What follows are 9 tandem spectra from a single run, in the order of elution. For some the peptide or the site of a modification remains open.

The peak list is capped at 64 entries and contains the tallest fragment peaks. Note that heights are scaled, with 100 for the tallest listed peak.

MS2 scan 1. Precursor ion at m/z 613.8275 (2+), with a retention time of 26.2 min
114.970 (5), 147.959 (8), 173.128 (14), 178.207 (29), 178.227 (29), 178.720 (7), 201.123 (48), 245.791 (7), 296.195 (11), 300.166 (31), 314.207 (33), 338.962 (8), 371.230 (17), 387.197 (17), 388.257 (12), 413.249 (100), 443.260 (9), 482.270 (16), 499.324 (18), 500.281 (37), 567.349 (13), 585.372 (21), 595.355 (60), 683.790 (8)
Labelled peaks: no assignments
Putative peptide: not identified

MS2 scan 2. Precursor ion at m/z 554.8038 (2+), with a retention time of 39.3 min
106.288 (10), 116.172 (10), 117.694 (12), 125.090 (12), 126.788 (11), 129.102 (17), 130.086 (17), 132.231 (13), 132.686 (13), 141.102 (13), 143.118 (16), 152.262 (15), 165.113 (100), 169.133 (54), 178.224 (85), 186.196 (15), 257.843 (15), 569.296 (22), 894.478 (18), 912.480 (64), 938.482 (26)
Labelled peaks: no assignments
Putative peptide: no peptide assigned

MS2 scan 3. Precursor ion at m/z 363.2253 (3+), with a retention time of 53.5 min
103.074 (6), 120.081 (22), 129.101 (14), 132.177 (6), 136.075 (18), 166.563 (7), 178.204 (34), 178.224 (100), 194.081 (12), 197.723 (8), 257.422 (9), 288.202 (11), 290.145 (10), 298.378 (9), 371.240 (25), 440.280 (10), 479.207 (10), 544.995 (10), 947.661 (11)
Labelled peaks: no assignments
Putative peptide: unknown

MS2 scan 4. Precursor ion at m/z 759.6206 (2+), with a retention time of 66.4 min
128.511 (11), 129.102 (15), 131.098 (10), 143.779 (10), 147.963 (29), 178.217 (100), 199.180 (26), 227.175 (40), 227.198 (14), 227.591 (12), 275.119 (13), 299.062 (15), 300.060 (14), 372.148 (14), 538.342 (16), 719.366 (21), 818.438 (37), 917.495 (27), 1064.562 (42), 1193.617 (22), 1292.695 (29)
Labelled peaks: no assignments
Putative peptide: not identified

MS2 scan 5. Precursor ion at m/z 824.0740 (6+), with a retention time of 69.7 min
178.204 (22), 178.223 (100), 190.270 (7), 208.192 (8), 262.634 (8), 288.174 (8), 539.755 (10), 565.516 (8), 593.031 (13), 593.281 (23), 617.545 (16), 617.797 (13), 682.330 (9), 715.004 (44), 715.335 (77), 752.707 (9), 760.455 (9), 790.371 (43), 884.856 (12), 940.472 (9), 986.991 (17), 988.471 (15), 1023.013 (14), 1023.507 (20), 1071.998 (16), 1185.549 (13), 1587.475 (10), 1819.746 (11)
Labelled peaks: no assignments
Putative peptide: unidentified

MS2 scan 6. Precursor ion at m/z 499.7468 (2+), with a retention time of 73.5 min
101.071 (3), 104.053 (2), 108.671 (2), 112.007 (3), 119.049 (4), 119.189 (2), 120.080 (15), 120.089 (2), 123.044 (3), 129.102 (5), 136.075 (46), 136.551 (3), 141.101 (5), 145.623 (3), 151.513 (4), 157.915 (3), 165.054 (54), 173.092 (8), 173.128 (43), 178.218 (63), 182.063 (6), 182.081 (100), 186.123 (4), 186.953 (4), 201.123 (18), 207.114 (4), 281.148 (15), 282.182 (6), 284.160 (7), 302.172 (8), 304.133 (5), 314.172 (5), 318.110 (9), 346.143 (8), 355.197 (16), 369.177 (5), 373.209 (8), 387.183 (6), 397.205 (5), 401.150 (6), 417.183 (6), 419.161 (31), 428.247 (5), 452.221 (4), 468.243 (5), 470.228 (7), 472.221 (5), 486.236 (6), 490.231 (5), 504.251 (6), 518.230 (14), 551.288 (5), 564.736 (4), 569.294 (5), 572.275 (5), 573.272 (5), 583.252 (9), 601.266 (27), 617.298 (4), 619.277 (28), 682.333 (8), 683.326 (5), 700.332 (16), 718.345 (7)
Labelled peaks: no assignments
Putative peptide: unassigned

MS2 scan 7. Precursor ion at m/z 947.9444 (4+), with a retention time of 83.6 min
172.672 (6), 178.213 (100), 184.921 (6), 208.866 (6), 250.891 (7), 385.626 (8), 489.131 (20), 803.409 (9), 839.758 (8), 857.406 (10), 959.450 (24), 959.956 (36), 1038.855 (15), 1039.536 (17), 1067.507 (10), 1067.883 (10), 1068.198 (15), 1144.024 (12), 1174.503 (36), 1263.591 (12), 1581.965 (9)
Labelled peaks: no assignments
Putative peptide: unknown

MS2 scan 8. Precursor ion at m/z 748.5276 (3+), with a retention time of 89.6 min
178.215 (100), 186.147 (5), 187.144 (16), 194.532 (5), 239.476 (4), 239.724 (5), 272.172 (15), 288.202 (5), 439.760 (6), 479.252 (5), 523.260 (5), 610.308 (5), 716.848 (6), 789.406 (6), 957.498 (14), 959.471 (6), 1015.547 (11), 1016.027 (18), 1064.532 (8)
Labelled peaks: no assignments
Putative peptide: no peptide assigned

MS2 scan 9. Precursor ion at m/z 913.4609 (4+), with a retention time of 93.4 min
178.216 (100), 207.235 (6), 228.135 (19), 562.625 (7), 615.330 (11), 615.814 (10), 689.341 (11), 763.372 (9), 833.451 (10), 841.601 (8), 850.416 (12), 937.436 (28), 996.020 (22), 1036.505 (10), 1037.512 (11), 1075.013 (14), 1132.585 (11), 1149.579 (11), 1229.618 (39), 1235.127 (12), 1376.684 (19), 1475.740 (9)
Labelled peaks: no assignments
Putative peptide: no reliable match

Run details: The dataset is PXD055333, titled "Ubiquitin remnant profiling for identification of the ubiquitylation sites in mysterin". The origin of the sample is Homo sapiens. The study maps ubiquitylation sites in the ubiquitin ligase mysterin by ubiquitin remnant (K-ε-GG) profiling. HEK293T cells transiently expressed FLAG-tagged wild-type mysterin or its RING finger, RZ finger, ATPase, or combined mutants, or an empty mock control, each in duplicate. Experimental condition: strain: HEK293T; material: cells; genotype: mysterin wild type overexpression; extract: K-ε-GG ubiquitin remnant peptide enrichment. Enzyme: trypsin. Fragment spectra were generated by HCD and measured on Orbitrap Fusion Lumos.